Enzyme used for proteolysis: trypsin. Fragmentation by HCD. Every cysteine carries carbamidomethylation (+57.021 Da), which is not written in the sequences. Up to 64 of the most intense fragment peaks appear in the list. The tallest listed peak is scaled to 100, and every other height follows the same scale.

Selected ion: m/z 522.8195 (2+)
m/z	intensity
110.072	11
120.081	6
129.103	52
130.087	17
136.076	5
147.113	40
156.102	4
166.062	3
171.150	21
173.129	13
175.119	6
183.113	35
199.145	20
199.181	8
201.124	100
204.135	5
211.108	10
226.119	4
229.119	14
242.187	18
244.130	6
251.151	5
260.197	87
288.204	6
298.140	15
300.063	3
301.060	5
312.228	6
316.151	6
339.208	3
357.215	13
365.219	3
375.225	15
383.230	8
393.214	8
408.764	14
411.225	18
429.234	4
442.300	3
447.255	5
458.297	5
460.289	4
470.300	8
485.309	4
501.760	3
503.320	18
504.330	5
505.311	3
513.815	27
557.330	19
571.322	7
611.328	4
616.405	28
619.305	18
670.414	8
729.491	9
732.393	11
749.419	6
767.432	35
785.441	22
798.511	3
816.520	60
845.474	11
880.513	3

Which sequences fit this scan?
  EVSLLKDLK (99%)

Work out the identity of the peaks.
m/z 129.103: y(1)-H2O
m/z 130.087: y(1)-NH3
m/z 147.113: y(1)
m/z 201.124: a(2)
m/z 211.108: b(2)-H2O
m/z 229.119: b(2)
m/z 242.187: y(2)-H2O
m/z 244.130: internal KD
m/z 260.197: y(2)
m/z 298.140: b(3)-H2O
m/z 316.151: b(3)
m/z 357.215: y(3)-H2O
m/z 375.225: y(3)
m/z 408.764: y(7)++
m/z 411.225: b(4)-H2O
m/z 429.234: b(4)
m/z 442.300: internal SLLK
m/z 458.297: y(8)++
m/z 470.300: internal LLKD
m/z 485.309: y(4)-H2O
m/z 503.320: y(4)
m/z 513.815: prec-H2O++
m/z 616.405: y(5)
m/z 670.414: b(6)
m/z 729.491: y(6)
m/z 767.432: b(7)-H2O
m/z 785.441: b(7)
m/z 798.511: y(7)-H2O
m/z 816.520: y(7)
m/z 880.513: b(8)-H2O

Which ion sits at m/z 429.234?
The peak at m/z 429.234 is b(4): the first 4 residues (EVSL), charge 1+.